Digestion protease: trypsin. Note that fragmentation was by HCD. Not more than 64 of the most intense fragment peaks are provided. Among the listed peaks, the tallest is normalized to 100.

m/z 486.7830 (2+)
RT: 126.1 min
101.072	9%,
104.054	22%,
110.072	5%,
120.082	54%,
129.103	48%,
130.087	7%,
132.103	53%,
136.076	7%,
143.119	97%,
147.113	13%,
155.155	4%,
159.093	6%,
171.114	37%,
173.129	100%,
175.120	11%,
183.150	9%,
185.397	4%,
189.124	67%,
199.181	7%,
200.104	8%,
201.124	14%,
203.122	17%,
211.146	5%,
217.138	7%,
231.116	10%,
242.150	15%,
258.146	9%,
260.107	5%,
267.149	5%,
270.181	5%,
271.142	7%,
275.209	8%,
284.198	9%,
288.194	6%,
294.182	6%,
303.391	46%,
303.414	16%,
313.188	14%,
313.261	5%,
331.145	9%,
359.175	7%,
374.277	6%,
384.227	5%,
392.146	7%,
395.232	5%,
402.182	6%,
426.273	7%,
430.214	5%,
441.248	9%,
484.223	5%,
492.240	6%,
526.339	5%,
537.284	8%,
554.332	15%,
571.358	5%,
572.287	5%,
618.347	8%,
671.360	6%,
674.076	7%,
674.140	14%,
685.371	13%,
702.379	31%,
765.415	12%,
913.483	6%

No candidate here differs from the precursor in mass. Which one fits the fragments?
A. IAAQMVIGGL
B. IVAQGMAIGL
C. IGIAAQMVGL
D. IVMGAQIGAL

(C)
b and y ion matches: 3 for A, 4 for B, 8 for C and 1 for D.

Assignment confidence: 99%
Assigned peaks:
imm Q 101.072
imm M 104.054
y1 132.103
a2 143.119
b2 171.114
y2 189.124
int(GIA) 242.150
y3-18 270.181
int(AAQ) 271.142
b3 284.198
y3 288.194
int(GIAA) 313.188
int(AQM) 331.145
int(QMV) 359.175
int(IAAQ) 384.227
int(AAQM) 402.182
b5 426.273
int(AQMV) 430.214
a6 526.339
b6 554.332
b7 685.371